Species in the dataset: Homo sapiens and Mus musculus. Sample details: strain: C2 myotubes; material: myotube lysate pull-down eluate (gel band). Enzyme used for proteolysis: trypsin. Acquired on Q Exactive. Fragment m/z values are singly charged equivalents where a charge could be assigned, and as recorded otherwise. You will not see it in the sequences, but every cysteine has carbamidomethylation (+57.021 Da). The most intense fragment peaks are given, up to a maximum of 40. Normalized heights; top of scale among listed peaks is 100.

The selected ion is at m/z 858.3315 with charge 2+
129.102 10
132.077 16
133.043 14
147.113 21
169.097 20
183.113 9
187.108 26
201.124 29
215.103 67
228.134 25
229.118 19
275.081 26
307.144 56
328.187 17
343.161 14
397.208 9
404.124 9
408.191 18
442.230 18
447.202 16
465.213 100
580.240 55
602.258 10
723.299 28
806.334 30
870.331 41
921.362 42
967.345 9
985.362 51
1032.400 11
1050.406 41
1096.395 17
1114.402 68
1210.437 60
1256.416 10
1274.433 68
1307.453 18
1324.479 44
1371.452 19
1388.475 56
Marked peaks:
m/z 129.102: y1-H2O
m/z 133.043: immonium C(cam)
m/z 147.113: y1
m/z 187.108: a2
m/z 201.124: internal DI-CO
m/z 215.103: b2
m/z 228.134: internal IN
m/z 229.118: internal DI
m/z 275.081: internal NC
m/z 307.144: y2
m/z 328.187: b3
m/z 343.161: internal DIN
m/z 404.124: internal NCE
m/z 408.191: y3
m/z 442.230: b4
m/z 447.202: y4-H2O
m/z 465.213: y4
m/z 580.240: y5
m/z 602.258: b5
m/z 723.299: y6
m/z 806.334: y7-CH4SO
m/z 870.331: y7
m/z 921.362: y8-CH4SO
m/z 967.345: y8-H2O
m/z 985.362: y8
m/z 1050.406: y9-CH4SO
m/z 1096.395: y9-H2O
m/z 1114.402: y9
m/z 1210.437: y10-CH4SO
m/z 1256.416: y10-H2O
m/z 1274.433: y10
m/z 1324.479: y11-CH4SO
m/z 1371.452: y11-NH3
m/z 1388.475: y11
Assignment: VDINCEDM(+15.99)E(+14.02)DGTCK [90%]
Formula: C65H106N18O30S3; Precursor error: +0.0 ppm; Bond coverage: 12 of 13; Observed mass: 1714.648 Da